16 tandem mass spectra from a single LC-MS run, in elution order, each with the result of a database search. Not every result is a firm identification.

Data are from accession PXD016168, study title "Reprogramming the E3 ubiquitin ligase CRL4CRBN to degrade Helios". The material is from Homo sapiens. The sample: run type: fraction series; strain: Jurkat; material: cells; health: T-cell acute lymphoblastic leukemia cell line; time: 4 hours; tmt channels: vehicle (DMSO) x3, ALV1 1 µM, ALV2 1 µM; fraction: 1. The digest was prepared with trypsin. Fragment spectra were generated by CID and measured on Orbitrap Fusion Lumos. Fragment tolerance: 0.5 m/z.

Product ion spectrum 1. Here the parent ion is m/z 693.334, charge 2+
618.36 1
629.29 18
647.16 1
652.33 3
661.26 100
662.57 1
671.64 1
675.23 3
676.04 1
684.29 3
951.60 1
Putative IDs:
  [TMT6plex]-TSQEM[Oxidation]EM[Oxidation]LR (0.90)
Modified residues: a TMT 6/10/11-plex tag on the N-terminus, oxidation on M5 and oxidation on M7
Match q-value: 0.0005
Source protein: Kinesin-like protein KIF15 (KIF15, Q9NS87)
Peak identities:
b4 675.23
b4 isotope 676.04
precursor-H2O 2+ 684.29

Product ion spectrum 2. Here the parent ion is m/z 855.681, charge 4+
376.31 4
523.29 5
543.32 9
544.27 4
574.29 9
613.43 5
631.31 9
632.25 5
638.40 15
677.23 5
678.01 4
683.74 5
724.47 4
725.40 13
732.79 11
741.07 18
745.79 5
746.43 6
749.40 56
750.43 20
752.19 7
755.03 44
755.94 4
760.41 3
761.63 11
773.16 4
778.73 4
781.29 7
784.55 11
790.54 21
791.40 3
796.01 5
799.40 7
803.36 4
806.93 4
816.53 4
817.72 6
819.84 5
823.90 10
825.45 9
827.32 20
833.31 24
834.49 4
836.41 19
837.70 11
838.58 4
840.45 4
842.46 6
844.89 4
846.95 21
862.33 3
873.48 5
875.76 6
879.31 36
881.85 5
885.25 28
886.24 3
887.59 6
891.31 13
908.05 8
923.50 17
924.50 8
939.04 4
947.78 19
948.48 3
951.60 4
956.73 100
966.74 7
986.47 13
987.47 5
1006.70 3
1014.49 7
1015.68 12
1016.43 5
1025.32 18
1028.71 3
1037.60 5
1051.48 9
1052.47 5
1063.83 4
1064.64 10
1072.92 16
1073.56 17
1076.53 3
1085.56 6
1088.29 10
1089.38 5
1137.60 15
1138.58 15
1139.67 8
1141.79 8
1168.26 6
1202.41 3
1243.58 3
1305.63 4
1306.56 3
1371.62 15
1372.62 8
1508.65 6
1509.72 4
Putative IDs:
  [TMT6plex]-EGQSPASQAGTQHPPAQATAHSQSSPEFK[TMT6plex] (0.99)
Modified residues: a TMT 6/10/11-plex tag on the N-terminus and a TMT 6/10/11-plex tag on K29
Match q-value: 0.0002
Source protein: Ras and Rab interactor 3 (RIN3, Q8TB24)
Peak identities:
y1 376.31
y2 523.29
b9 2+ 543.32
b4 631.31
b4 isotope 632.25
y9 2+ or y16 3+ 638.40
y4 749.40
y4 isotope 750.43
b13 2+ 755.03
b21 3+ 761.63
b22 3+ 790.54
b6 799.40
y13 2+ 823.90
b23 3+ 833.31
y5 836.41
b16 2+ 887.59
b25 3+ 891.31
y15 2+ 908.05
y6 923.50
y6 isotope 924.50
b17 2+ 951.60
y16 2+ 956.73
a8 986.47
b8 1014.49
y17 2+ 1025.32
b19 2+ 1037.60
y7 1051.48
y7 isotope 1052.47
b20 2+ 1072.92
b9 1085.56
y8 1138.58
b11 1243.58
b12 1371.62
b12 isotope 1372.62
b13 1508.65
b13 isotope 1509.72

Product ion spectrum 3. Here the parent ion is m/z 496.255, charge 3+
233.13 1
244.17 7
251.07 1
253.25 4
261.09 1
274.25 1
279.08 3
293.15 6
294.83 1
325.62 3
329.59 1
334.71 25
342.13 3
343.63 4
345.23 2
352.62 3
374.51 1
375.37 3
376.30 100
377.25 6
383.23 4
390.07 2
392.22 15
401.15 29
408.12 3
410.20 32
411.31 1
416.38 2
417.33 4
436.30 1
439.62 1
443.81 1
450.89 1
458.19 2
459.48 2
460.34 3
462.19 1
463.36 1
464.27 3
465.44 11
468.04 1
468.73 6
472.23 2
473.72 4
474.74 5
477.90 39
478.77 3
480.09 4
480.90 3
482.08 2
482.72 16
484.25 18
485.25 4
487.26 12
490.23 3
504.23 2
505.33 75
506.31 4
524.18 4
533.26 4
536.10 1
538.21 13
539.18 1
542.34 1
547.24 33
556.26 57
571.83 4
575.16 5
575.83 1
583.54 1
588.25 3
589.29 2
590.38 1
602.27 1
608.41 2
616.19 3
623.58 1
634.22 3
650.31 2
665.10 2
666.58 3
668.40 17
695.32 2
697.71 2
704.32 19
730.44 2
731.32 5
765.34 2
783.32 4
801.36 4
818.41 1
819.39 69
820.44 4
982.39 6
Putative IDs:
  [TMT6plex]-M[Oxidation]TPEDYEK[TMT6plex] (0.99)
Modified residues: a TMT 6/10/11-plex tag on the N-terminus, oxidation on M1 and a TMT 6/10/11-plex tag on K8
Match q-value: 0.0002
Source protein: NmrA-like family domain-containing protein 1 (NMRAL1, Q9HBL8)
Peak identities:
y3 2+ 334.71
y1 376.30
y4 2+ 392.22
b5-H2O 2+ 401.15
b5 2+ 410.20
b6-H2O 2+ 482.72
y2-H2O 487.26
y2 505.33
y2 isotope 506.31
a3 or b7-H2O 2+ 547.24
b7 2+ or y7 2+ 556.26
y3 668.40
b4 704.32
y4 783.32
b5-H2O 801.36
b5 819.39
b5 isotope 820.44
b6 982.39

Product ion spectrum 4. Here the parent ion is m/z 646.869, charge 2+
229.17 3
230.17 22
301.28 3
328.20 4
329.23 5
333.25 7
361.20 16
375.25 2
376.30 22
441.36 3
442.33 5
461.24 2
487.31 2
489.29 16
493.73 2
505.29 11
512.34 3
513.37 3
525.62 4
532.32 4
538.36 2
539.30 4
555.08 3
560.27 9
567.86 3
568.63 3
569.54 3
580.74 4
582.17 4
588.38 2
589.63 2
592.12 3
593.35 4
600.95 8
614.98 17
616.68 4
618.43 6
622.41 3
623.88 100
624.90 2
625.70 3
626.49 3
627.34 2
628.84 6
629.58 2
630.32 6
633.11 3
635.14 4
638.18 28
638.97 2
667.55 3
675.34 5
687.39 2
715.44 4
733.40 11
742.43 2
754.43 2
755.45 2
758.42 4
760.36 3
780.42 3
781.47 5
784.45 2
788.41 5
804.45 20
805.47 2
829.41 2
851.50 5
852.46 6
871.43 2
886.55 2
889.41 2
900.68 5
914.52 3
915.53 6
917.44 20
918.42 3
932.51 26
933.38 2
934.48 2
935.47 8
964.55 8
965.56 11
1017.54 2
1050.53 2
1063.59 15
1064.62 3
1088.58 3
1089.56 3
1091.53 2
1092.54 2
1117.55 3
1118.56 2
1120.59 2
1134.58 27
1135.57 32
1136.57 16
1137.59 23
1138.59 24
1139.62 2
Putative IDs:
  [TMT6plex]-MQEEGLK[TMT6plex] (0.45)
  [TMT6plex]-MAGELADK[TMT6plex] (0.35)
  something else (0.20)
More than one peptide fits the precursor and some of the fragments.
Peak identities for the leading candidate:
a1 333.25
b1 361.20
y1 376.30
a2 461.24
b2 or y2 489.29
b3 618.43
precursor-H2O 2+ 638.18
y4 675.34
y5 804.45
y5 isotope 805.47
a6 889.41
y6-H2O 914.52
y6-NH3 915.53
b6 917.44
b6 isotope 918.42
y6 932.51
y6 isotope 933.38

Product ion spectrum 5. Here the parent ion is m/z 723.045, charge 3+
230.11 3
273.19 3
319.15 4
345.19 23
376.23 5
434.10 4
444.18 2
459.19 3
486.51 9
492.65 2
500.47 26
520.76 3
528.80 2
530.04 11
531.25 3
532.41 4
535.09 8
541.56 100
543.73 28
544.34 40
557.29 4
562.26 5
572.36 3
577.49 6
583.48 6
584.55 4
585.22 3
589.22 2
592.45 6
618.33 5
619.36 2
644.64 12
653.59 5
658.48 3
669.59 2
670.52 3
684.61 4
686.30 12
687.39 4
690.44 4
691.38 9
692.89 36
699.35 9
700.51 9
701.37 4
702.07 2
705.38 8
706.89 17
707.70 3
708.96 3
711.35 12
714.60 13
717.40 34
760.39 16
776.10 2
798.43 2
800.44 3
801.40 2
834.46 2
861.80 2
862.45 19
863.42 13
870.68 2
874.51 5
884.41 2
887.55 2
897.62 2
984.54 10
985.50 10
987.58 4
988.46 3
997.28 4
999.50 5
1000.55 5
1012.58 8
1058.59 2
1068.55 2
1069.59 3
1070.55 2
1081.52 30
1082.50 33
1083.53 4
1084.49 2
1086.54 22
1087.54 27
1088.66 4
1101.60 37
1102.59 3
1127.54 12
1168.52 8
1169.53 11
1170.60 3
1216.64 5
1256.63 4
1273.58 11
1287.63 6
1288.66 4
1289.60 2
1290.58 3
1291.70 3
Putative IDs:
  [TMT6plex]-AMVSPFHSPPSTPSSPGVR (0.99)
Modified residues: a TMT 6/10/11-plex tag on the N-terminus
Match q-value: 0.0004
Source protein: CapZ-interacting protein (RCSD1, Q6JBY9)
Peak identities:
a1 273.19
y9 2+ 444.18
b7 2+ 500.47
y11 2+ 541.56
b8 2+ 543.73
b9 2+ 592.45
b4 618.33
b4 isotope 619.36
y7 699.35
precursor-H2O 3+ 717.40
y8 800.44
b6 862.45
b6 isotope 863.42
y9 887.55
y10 984.54
b7 999.50
b8-H2O 1068.55
y11 1081.52
b8 1086.54
y12 1168.52

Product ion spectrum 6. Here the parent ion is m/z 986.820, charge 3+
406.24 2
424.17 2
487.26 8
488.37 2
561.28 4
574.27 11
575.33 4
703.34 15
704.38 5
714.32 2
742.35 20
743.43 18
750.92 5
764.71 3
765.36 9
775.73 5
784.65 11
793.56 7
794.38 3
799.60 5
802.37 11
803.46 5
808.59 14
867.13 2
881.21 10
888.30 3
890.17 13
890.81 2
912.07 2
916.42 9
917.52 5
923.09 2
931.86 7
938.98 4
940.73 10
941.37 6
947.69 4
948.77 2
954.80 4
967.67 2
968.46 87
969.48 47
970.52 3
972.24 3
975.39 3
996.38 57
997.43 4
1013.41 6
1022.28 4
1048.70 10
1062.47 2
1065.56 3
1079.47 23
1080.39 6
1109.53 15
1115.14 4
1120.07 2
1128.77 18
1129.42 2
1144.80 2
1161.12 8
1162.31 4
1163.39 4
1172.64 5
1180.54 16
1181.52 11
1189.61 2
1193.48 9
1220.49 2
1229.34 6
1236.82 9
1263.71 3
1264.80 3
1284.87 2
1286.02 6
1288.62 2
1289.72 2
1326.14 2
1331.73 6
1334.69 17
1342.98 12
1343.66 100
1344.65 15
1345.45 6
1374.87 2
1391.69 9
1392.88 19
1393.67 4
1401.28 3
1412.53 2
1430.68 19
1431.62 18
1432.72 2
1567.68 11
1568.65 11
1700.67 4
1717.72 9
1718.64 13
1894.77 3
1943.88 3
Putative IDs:
  [TMT6plex]-QESPAPEPPTQHSYTYNVSNLDVR (0.99)
Modified residues: a TMT 6/10/11-plex tag on the N-terminus
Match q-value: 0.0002
Source protein: Histone-lysine N-methyltransferase 2D (KMT2D, O14686)
Peak identities:
b2 487.26
b2 isotope 488.37
b3 574.27
b3 isotope 575.33
y6 703.34
y6 isotope 704.38
a5 714.32
b5 742.35
b12 2+ 765.36
y13 2+ 784.65
y7 802.37
y7 isotope 803.46
b13 2+ 808.59
b14 2+ or y15-H2O 2+ 890.17
y8 916.42
y8 isotope 917.52
b15 2+ 940.73
b7 968.46
b7 isotope 969.48
y17 2+ 996.38
y9-NH3 1062.47
b8 1065.56
y9 1079.47
y9 isotope 1080.39
y19 2+ 1109.53
b18 2+ 1128.77
y10 1180.54
y10 isotope 1181.52
y21 2+ 1193.48
y22 2+ 1236.82
b10 1263.71
b10 isotope 1264.80
b22 2+ 1342.98
y11 1343.66
y11 isotope 1344.65
b11 1391.69
b23 2+ 1392.88
y12 1430.68
y12 isotope 1431.62
y13 1567.68
y13 isotope 1568.65

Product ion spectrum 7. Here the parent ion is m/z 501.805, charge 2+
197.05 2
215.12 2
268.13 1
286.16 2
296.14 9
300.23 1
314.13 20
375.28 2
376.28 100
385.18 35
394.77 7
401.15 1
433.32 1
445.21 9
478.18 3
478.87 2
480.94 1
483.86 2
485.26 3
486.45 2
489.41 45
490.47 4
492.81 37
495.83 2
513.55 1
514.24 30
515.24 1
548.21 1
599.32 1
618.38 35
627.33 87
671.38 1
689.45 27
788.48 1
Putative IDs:
  [Acetyl]-ATVAELK[TMT6plex] (0.50)
  [Acetyl]-ATVAEIK[TMT6plex] (0.50)
I/L variants: identical fragment masses.
Peak identities for the leading candidate:
b3-H2O 296.14
b3 314.13
y1 376.28
b4 385.18
y5 2+ 394.77
y6 2+ 445.21
y2 489.41
y2 isotope 490.47
precursor-H2O 2+ 492.81
b5 514.24
b5 isotope 515.24
y3 618.38
b6 627.33
y4 689.45

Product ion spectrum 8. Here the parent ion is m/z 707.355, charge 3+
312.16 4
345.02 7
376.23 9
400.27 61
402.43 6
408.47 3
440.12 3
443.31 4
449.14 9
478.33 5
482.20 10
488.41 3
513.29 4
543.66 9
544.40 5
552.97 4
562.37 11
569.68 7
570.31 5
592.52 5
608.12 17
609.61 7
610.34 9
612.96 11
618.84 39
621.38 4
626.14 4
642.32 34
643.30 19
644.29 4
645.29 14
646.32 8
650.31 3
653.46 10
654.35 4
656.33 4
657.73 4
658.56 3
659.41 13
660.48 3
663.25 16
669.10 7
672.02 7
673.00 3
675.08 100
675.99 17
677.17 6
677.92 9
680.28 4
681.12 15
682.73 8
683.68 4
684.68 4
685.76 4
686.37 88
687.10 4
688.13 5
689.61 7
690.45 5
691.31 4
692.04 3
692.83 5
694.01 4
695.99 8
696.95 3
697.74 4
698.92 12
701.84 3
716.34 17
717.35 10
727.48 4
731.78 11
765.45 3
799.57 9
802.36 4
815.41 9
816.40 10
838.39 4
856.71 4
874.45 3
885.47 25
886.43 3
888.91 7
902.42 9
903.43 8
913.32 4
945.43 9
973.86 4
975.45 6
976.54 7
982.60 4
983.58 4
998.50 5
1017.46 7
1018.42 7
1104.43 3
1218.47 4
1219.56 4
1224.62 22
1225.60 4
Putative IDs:
  [TMT6plex]-M[Oxidation]LTDPVDQC[Carbamidomethyl]VAYHLGR (0.90)
Modified residues: a TMT 6/10/11-plex tag on the N-terminus, oxidation on M1 and carbamidomethylation on C9
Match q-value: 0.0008
Source protein: Cyanocobalamin reductase / alkylcobalamin dealkylase (MMACHC, Q9Y4U1)
Peak identities:
y4 482.20
y5 645.29
b9 2+ 653.46
y11 2+ 659.41
y12-H2O 2+ 698.92
y6 716.34
y6 isotope 717.35
y13 2+ 765.45
y7 815.41
b6 902.42
b14 2+ 945.43
y8 975.45
b7 1017.46
y10 1218.47
y10 isotope 1219.56

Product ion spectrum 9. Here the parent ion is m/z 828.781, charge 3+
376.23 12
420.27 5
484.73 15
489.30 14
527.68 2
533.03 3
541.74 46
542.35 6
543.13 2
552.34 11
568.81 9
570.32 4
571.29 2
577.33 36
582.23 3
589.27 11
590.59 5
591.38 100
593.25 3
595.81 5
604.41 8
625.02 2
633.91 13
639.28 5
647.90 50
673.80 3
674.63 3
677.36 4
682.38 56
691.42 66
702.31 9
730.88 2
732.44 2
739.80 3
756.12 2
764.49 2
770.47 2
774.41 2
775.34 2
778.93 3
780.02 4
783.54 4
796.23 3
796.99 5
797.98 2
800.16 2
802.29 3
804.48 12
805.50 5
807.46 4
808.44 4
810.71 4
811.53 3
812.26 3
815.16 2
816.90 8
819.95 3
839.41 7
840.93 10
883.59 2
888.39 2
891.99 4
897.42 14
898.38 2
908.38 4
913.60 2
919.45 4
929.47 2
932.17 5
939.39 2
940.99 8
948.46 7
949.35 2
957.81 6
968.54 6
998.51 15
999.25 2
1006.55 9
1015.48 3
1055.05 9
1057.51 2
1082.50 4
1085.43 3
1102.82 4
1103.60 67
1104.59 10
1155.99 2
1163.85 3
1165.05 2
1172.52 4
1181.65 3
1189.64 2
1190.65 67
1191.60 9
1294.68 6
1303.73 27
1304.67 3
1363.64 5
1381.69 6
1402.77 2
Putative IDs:
  [TMT6plex]-TEEIHENVISPSDLSDIK[TMT6plex] (0.99)
Modified residues: a TMT 6/10/11-plex tag on the N-terminus and a TMT 6/10/11-plex tag on K18
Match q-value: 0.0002
Source protein: Alpha-2-macroglobulin receptor-associated protein (LRPAP1, P30533)
Peak identities:
y1 376.23
b6 2+ 484.73
y2 489.30
b7 2+ 541.74
y8 2+ 552.34
b3 589.27
b8 2+ 591.38
y9 2+ 595.81
y3 604.41
b9 2+ 647.90
b10-H2O 2+ 682.38
y4 691.42
b4 702.31
b12 2+ 783.54
y5 804.48
y5 isotope 805.50
b5 839.41
b13 2+ 840.93
y14 2+ 891.99
b14 2+ 897.42
y6 919.45
b15 2+ 940.99
y15 2+ 948.46
b6 968.54
b16 2+ 998.51
y7 1006.55
b17 2+ 1055.05
b7 1082.50
y8 1103.60
y8 isotope 1104.59
b8 1181.65
y9 1190.65
y9 isotope 1191.60
b9 1294.68
y10 1303.73
y10 isotope 1304.67
b10-H2O 1363.64
b10 1381.69
y11 1402.77

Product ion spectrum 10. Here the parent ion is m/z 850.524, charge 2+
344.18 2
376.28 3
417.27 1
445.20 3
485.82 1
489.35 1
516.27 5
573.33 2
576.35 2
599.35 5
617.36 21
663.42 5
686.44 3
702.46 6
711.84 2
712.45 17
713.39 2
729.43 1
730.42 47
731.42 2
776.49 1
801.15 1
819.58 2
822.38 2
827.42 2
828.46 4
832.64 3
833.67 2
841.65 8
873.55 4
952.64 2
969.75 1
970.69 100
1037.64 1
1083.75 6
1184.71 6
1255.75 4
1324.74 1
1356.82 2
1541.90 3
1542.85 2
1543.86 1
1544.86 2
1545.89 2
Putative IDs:
  [TMT6plex]-NTATIPPISSLK[TMT6plex] (0.99)
Modified residues: a TMT 6/10/11-plex tag on the N-terminus and a TMT 6/10/11-plex tag on K12
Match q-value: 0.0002
Source protein: Protein MMS22-like (MMS22L, Q6ZRQ5)
Peak identities:
b1 344.18
y1 376.28
a2 417.27
b2 445.20
y2 489.35
b3 516.27
y3 576.35
b4-H2O 599.35
b4 617.36
y4 663.42
a5 702.46
b5-H2O 712.45
b5 730.42
b5 isotope 731.42
y5 776.49
b6 827.42
precursor-H2O 2+ 841.65
y6 873.55
y7-H2O 952.64
y7 970.69
b8 1037.64
y8 1083.75
y9 1184.71
y10 1255.75
b11 1324.74
y11 1356.82

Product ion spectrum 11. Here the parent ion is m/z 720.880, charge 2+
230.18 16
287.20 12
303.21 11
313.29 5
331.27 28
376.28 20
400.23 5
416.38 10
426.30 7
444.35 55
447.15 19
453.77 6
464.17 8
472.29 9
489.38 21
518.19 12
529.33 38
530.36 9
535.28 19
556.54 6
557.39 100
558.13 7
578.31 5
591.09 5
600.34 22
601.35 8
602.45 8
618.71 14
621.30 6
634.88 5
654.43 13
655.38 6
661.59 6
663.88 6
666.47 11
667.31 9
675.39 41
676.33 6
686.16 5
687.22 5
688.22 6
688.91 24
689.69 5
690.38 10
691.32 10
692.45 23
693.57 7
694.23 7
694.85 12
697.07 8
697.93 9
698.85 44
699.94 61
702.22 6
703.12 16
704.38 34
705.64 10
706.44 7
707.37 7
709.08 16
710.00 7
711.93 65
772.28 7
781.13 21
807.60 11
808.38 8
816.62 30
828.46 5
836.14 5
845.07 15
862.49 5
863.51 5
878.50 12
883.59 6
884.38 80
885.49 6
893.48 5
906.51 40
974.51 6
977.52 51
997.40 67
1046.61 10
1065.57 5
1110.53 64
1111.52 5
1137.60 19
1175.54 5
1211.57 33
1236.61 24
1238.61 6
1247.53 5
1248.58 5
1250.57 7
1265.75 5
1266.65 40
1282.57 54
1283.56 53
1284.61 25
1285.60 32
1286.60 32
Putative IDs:
  [TMT6plex]-TLLYWAC[Carbamidomethyl]ER (0.99)
Modified residues: a TMT 6/10/11-plex tag on the N-terminus and carbamidomethylation on C7
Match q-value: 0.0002
Source protein: Transmembrane protein 102 (TMEM102, Q8N9M5)
Peak identities:
y2-NH3 287.20
a1 303.21
b1 331.27
a2 416.38
b2-H2O 426.30
b2 444.35
y3-NH3 447.15
y3 464.17
y4-NH3 518.19
a3 529.33
y4 535.28
b3 557.39
a4 692.45
precursor-H2O 2+ 711.93
a5 878.50
y6 884.38
y6 isotope 885.49
b5 906.51
b6 977.52
y7 997.40
y8 1110.53
y8 isotope 1111.52
b7 1137.60
a8 1238.61
b8 1266.65

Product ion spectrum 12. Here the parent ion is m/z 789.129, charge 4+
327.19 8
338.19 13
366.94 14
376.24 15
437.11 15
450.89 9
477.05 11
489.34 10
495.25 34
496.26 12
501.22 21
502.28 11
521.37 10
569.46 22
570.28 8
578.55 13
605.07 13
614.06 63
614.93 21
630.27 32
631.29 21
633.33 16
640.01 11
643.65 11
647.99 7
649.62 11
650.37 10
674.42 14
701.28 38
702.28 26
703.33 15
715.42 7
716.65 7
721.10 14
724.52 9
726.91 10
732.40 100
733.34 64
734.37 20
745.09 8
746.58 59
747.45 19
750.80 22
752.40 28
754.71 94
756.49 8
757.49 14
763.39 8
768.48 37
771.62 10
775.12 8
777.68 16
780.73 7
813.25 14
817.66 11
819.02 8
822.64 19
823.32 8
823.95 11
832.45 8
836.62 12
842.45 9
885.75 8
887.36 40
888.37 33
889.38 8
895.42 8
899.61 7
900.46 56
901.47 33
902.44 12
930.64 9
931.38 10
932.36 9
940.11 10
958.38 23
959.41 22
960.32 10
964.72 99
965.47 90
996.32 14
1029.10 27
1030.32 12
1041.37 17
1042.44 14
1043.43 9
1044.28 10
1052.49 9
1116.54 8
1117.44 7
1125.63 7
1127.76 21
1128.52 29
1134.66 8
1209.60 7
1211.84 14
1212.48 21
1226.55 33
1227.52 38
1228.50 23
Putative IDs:
  [TMT6plex]-M[Oxidation]GQAVPAPTGAPPGGQPDYSAAWAEYYR (0.99)
Modified residues: a TMT 6/10/11-plex tag on the N-terminus and oxidation on M1
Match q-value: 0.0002
Source protein: Far upstream element-binding protein 1 (FUBP1, Q96AE4)
Peak identities:
y2 338.19
y3 501.22
y4 630.27
b4 633.33
y5 701.28
b5-NH3 715.42
b5 732.40
y12 2+ 746.58
y6 887.36
b7 900.46
b7 isotope 901.47
y7 958.38
y17 2+ 964.72
y9 1116.54
y9 isotope 1117.44
y21 2+ 1127.76
b11-NH3 1209.60
b11 1226.55
b23 2+ 1227.52

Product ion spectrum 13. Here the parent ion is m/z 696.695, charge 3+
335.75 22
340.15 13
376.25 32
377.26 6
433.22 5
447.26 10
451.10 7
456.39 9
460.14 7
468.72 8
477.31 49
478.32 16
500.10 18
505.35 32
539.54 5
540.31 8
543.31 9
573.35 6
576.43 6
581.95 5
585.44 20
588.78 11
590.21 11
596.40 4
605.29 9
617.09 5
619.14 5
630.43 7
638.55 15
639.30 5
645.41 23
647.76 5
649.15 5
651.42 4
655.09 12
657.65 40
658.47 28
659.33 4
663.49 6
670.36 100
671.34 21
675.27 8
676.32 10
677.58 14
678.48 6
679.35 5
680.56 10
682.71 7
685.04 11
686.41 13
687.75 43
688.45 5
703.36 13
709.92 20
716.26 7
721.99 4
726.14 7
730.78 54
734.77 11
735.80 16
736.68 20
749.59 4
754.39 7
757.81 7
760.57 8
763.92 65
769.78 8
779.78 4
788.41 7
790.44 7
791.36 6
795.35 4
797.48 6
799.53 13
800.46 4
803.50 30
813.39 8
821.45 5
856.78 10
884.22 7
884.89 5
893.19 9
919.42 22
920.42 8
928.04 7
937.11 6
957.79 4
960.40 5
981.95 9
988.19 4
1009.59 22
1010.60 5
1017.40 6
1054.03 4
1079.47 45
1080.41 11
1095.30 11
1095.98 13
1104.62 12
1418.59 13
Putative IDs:
  [TMT6plex]-SLC[Carbamidomethyl]LSEC[Carbamidomethyl]PLEPPSLTR (0.99)
Modified residues: a TMT 6/10/11-plex tag on the N-terminus, carbamidomethylation on C3 and carbamidomethylation on C7
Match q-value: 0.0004
Source protein: Protein NLRC5 (NLRC5, Q86WI3)
Peak identities:
y6 2+ 335.75
y9 2+ 505.35
y5 573.35
y10 2+ 585.44
b8 2+ 588.78
b3 590.21
b9 2+ 645.41
y6 670.36
y6 isotope 671.34
b4 703.36
b10 2+ 709.92
b5 790.44
y7 799.53
y7 isotope 800.46
b6 919.42
b6 isotope 920.42
y9 1009.59
y9 isotope 1010.60
b7 1079.47
b7 isotope 1080.41
b10 1418.59

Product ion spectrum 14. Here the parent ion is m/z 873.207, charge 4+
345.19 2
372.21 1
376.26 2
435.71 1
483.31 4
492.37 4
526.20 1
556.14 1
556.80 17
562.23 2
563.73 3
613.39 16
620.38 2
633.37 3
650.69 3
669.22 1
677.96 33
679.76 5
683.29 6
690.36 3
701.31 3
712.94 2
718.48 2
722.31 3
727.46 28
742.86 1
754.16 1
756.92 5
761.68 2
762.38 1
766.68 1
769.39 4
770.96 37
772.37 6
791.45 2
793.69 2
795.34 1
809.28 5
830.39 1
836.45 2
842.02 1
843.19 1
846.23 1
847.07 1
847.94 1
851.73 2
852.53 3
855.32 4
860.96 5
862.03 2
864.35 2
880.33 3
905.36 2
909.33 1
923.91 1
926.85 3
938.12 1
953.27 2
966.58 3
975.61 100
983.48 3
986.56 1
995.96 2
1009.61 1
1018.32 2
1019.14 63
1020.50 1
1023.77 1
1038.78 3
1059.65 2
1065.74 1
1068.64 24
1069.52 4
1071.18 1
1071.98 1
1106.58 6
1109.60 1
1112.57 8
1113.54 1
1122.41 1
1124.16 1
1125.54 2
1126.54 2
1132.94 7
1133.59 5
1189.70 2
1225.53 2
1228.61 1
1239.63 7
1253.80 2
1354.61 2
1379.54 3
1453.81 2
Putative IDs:
  [TMT6plex]-DPPTETLELEVSPDPASQILEHTQGAEK[TMT6plex] (0.99)
Modified residues: a TMT 6/10/11-plex tag on the N-terminus and a TMT 6/10/11-plex tag on K28
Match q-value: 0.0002
Source protein: FK506-binding protein-like (FKBPL, Q9UIM3)
Peak identities:
b8 2+ 556.80
b9 2+ 613.39
y4 633.37
y10 2+ or b10 2+ 677.96
b11 2+ 727.46
b5 769.39
b12 2+ 770.96
b6-H2O 852.53
y15 2+ 926.85
y16 2+ 975.61
b7 983.48
y17 2+ 1019.14
y18 2+ or b18 2+ 1068.64
b8 1112.57
b8 isotope 1113.54
y19 2+ 1132.94
y20 2+ 1189.70
b9 1225.53

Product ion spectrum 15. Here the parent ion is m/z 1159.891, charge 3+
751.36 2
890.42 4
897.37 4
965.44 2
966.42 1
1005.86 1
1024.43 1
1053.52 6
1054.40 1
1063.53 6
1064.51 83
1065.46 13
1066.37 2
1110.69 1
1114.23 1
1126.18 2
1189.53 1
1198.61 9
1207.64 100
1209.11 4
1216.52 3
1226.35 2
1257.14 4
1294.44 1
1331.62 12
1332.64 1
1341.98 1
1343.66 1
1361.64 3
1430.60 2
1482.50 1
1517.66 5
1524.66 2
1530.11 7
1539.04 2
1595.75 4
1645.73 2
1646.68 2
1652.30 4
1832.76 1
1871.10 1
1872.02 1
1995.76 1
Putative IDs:
  [TMT6plex]-FDSEQEVPPGTTESVQSVDYYC[Carbamidomethyl]DTIILR (0.90)
Modified residues: a TMT 6/10/11-plex tag on the N-terminus and carbamidomethylation on C22
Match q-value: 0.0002
Source protein: RNA-binding protein 5 (RBM5, P52756)
Peak identities:
y7 890.42
b6 965.44
y8 1053.52
y8 isotope 1054.40
b7 1064.51
b7 isotope 1065.46
y21-H2O 2+ or y9-H2O 1198.61
y21 2+ 1207.64
y9 1216.52
y22 2+ 1257.14
y10 1331.62
y10 isotope 1332.64
b25-H2O 2+ 1530.11
b25 2+ 1539.04
b26 2+ 1595.75
y13 1645.73
b27 2+ 1652.30

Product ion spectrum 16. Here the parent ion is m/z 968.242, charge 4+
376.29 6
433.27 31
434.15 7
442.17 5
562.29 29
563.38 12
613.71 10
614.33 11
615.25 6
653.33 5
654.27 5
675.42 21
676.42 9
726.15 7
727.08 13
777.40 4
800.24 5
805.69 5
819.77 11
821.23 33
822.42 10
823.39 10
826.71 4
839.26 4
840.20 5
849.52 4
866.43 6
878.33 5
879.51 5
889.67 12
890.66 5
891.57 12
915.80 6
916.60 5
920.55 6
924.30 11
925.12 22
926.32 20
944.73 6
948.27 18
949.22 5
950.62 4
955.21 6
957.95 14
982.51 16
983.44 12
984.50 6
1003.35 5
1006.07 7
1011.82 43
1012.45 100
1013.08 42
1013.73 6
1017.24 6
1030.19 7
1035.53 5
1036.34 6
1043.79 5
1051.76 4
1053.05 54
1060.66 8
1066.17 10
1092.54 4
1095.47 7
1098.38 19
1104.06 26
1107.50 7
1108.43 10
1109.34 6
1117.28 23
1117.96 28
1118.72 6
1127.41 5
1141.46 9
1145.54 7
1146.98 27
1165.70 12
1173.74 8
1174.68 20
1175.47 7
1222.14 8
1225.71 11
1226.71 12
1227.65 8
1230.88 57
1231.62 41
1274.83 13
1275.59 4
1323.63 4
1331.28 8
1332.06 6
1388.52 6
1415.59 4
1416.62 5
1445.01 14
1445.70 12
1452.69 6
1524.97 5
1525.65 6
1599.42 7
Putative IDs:
  [TMT6plex]-LSSTVTGDQDFDRENQPLNISNNLC[Carbamidomethyl]FLEGK[TMT6plex] (0.99)
Modified residues: a TMT 6/10/11-plex tag on the N-terminus, carbamidomethylation on C25 and a TMT 6/10/11-plex tag on K30
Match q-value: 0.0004
Source protein: Ubiquitin carboxyl-terminal hydrolase 45 (USP45, Q70EL2)
Peak identities:
y1 376.29
y2 433.27
y2 isotope 434.15
y3 562.29
y3 isotope 563.38
y4 675.42
y4 isotope 676.42
b15 2+ 948.27
y6 982.51
y6 isotope 983.44
b16 2+ 1012.45
b17 2+ 1060.66
y7 1095.47
b18 2+ 1117.28
b20 2+ 1230.88
y9 1323.63
b22 2+ 1331.28
b24 2+ 1445.01